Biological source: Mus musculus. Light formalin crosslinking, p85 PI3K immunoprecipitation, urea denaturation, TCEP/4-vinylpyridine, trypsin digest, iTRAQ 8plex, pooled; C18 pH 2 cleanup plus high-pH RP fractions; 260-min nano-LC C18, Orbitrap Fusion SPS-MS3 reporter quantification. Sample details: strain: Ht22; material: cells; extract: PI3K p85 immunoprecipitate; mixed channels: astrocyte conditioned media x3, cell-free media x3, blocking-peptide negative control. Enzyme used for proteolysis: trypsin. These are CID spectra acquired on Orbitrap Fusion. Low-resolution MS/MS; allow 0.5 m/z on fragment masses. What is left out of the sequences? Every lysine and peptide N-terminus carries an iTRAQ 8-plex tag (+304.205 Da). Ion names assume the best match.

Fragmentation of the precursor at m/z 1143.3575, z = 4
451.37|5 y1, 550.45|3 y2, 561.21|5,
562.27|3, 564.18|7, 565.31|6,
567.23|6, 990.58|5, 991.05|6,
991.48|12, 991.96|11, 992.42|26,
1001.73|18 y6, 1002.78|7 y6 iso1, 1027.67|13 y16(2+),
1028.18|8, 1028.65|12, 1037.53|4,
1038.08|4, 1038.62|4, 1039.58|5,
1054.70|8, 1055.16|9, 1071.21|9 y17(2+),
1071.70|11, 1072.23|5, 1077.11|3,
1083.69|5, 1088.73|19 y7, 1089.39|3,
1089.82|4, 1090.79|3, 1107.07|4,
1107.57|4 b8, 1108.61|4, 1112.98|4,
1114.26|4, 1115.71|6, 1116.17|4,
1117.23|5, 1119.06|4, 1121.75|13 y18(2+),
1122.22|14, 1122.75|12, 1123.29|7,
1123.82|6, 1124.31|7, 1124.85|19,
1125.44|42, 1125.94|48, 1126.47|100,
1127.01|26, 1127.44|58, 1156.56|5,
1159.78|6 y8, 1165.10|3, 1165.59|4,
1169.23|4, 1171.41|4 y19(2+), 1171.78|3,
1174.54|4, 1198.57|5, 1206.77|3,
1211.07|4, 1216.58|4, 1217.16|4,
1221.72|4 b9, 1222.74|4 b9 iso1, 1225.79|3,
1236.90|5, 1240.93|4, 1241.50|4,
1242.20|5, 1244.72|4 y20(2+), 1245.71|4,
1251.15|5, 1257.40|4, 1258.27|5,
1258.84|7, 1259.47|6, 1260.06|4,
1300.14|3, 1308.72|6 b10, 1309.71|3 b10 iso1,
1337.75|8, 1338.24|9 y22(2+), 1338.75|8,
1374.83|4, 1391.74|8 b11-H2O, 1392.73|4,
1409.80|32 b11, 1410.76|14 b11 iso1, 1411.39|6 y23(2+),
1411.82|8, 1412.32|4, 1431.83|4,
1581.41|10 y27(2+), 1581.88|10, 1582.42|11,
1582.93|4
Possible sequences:
#1 SLLSTGDENSTPGDAFGEM(ox)VTSPLTQLTLQASPLQIVK	0.90
Molecular formula: C185[13C]14H329N49[15N]2O68S
Calculated mass: 4569.3985 Da
Error: +0.5 ppm
Backbone bonds with an ion: 16 of 37
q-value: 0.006
Source protein: Myocardin-related transcription factor A (Mrtfa, Q8K4J6)
Protein's organism: Mus musculus
Precursor neutral mass: 4569.401 Da